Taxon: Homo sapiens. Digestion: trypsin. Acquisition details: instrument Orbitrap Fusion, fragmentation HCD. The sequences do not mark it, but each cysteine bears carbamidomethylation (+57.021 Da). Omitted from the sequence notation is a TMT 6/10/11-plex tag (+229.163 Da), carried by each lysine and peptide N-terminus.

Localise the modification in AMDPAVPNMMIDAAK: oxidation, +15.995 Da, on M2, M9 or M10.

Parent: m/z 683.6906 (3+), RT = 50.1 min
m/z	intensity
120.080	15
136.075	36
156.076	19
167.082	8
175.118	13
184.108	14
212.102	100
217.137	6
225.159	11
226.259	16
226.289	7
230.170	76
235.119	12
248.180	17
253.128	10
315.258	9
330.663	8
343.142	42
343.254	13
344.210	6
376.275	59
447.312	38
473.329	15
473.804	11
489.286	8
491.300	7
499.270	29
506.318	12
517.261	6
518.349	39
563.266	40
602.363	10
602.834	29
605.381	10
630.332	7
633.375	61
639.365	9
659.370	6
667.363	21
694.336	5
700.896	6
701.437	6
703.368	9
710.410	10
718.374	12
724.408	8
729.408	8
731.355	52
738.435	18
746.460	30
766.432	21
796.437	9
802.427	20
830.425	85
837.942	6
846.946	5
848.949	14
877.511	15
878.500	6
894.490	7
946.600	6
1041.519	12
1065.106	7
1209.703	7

Looking at b3 at 563.266, b5 at 731.355 and b6 at 830.425, the match is with M2, not with M9. The modification must be on M2, not on M10, to fit b3 at 563.266, b5 at 731.355 and b6 at 830.425. The modification resides on M2; written in full, AM[+15.9949]DPAVPNMMIDAAK.

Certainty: very high
Peak assignments: 230.170 -> whole tag, 343.142 -> int PNM, 376.275 -> y1, 447.312 -> y2, 499.270 -> b3-64, 518.349 -> y3, 563.266 -> b3, 633.375 -> y4, 667.363 -> b5-64, 731.355 -> b5, 746.460 -> y5, 766.432 -> b6-64, 802.427 -> a6, 830.425 -> b6, 1041.519 -> b8